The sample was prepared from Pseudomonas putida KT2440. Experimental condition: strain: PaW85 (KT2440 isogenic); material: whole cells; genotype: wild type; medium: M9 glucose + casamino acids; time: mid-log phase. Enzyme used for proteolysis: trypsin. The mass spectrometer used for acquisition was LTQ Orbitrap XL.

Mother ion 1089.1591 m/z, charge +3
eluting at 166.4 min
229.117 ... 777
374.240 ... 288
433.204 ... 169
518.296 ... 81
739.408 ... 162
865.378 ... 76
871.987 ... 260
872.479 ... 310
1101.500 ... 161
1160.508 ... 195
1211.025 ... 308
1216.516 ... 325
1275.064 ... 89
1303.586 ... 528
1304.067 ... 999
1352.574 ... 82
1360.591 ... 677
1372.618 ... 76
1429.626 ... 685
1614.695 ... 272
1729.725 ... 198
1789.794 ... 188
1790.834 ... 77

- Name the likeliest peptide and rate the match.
  VEFGLNGGATNTDFIDNAGGVDC(cam)SDHEVNIK
Estimated confidence: confident, 99%

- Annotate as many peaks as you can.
  229.117 [b2], 374.240 [y3], 433.204 [b4], 739.408 [y6], 865.378 [y16++], 1101.500 [y9], 1160.508 [y21++], 1211.025 [y22++], 1216.516 [y10], 1275.064 [y24++], 1303.586 [y25++], 1360.591 [y26++], 1372.618 [y12], 1429.626 [y13], 1614.695 [y15], 1729.725 [y16]

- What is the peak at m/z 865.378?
  The peak at m/z 865.378 is y16++: the last 16 residues (DNAGGVDCSDHEVNIK), charge 2+.